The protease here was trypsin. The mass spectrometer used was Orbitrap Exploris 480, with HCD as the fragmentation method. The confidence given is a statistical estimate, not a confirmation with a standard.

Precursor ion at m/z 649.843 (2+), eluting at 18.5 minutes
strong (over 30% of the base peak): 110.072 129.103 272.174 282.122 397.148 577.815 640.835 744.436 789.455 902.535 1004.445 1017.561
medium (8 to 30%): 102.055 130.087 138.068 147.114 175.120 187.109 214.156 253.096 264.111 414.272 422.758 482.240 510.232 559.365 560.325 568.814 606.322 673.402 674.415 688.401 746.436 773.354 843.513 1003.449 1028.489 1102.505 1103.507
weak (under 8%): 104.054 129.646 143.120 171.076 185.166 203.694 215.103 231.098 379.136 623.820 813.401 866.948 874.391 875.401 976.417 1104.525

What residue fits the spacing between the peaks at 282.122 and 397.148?
The gap amounts to 115.026; the matching residue is aspartate (D) at residue mass 115.027.

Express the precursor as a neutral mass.
Taking the proton mass 1.00728 off the m/z and then multiplying by 2 gives 1297.671 Da.

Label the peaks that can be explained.
175.120 -> y1+ +R; 559.365 -> y5+; 688.401 -> y6+ +E; 789.455 -> y7+ +T; 902.535 -> y8+ +I; 1017.561 -> y9+ +D; 577.815 -> y10++ +H; 606.322 -> y11++ +G; 282.122 -> b3+ +SGH; 397.148 -> b4+ +D; 510.232 -> b5+ +I; 568.814 -> y10-H2O++; 264.111 -> b3-H2O+; 379.136 -> b4-H2O+; 482.240 -> a5+; 640.835 -> parent-H2O++; 231.098 -> int TE; 253.096 -> int HD; 102.055 -> E immonium; 110.072 -> H immonium

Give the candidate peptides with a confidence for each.
SGHDITETGLLR (confidence 99%)